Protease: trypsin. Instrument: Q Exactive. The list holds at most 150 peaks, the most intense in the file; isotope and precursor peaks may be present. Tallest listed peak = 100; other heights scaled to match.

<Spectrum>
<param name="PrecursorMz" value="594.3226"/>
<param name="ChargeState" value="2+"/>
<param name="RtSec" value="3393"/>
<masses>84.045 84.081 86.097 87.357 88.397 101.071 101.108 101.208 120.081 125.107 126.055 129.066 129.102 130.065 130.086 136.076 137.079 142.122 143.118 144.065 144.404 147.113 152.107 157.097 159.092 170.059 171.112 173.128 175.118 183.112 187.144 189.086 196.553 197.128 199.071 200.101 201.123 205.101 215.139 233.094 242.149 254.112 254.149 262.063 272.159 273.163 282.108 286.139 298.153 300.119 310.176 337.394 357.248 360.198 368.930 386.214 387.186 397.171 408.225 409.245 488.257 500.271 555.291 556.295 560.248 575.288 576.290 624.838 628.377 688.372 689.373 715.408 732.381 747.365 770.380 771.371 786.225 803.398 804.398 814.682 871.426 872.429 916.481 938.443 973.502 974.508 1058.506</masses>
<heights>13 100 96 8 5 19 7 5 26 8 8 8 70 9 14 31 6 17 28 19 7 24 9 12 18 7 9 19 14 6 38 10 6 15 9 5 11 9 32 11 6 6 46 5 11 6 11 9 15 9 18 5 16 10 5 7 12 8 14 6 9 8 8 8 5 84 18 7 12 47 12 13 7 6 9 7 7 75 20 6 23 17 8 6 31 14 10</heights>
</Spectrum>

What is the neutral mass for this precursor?
1186.631 Da, which is the difference m/z − 1.00728 multiplied by 2.

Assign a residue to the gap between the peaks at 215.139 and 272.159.
Difference 57.020, in line with glycine (G) (residue mass 57.021).

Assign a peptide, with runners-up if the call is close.
LTGIDISQAGGR (confidence 0.99)

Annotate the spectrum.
{"84.045": "imm(Q-NH3)", "86.097": "imm(L/I)", "101.071": "imm(Q)", "175.118": "y1", "187.144": "a2", "197.128": "b2-H2O", "215.139": "b2", "254.149": "b3-H2O", "272.159": "b3", "286.139": "int GID", "360.198": "y4", "387.186": "int TGID", "488.257": "y5", "500.271": "b5", "575.288": "y6", "576.290": "y6 M+1", "688.372": "y7", "689.373": "y7 M+1", "803.398": "y8", "804.398": "y8 M+1", "916.481": "y9", "973.502": "y10", "974.508": "y10 M+1"}

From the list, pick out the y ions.
y1, y4, y5, y6, y7, y8, y9 and y10.